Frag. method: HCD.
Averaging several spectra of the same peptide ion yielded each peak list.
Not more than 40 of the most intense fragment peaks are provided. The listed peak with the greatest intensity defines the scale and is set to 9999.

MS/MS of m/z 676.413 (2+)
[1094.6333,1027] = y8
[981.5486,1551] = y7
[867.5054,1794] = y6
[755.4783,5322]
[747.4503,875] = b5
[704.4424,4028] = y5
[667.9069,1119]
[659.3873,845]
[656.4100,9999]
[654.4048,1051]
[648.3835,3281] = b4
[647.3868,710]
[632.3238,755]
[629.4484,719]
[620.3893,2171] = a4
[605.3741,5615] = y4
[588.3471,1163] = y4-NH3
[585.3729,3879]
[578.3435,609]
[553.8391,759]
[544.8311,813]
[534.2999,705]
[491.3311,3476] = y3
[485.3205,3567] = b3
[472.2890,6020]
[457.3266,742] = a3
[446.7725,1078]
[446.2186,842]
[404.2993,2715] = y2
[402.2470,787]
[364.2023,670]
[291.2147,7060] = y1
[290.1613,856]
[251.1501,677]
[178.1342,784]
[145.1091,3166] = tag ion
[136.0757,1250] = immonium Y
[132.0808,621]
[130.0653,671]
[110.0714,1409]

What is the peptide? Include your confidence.
(+144.10)-ILNYVNSLK(+144.10)
Estimated confidence: 99%
Not ruled out: none close

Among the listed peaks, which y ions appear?
y1, y2, y3, y4, y5, y6, y7 and y8.

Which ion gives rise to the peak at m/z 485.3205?
It is b3 at m/z 485.3205: the first 3 residues (ILN), charge 1+.

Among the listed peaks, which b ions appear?
b3, b4 and b5.